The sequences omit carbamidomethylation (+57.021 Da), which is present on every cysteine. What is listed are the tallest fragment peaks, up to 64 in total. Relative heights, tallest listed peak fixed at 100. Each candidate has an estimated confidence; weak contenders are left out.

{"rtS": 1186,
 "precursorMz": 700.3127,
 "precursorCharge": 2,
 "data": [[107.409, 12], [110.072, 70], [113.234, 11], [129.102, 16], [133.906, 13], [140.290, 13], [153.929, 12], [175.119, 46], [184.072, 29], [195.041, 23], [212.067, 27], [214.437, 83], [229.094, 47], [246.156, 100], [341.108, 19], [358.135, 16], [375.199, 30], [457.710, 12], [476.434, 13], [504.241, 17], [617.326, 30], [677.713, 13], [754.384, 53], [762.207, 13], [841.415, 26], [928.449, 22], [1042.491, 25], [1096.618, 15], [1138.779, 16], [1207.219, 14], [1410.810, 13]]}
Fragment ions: 175.119 -> y1 +R; 246.156 -> y2 +A; 375.199 -> y3 +E; 504.241 -> y4 +E; 617.326 -> y5 +L; 754.384 -> y6 +H; 841.415 -> y7 +S; 928.449 -> y8 +S; 1042.491 -> y9 +N; 229.094 -> b2 +NN; 358.135 -> b3 +E; 212.067 -> b2-17; 341.108 -> b3-17; 110.072 -> Imm-H
Proposed peptide: NNENSSHLEEAR
ID confidence: 0.99
PTMs: none
Formula: C54H86N20O24
Precursor error: -1.1 ppm
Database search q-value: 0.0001
Protein: Suppressor of yeast profilin deletion (SYP1, P25623)
Neutral mass: 1398.611 Da

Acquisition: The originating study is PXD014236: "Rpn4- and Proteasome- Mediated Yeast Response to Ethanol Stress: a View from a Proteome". The sample was obtained from Saccharomyces cerevisiae. Experimental condition: medium: YPD. The digest was prepared with trypsin. Instrument: Q Exactive HF.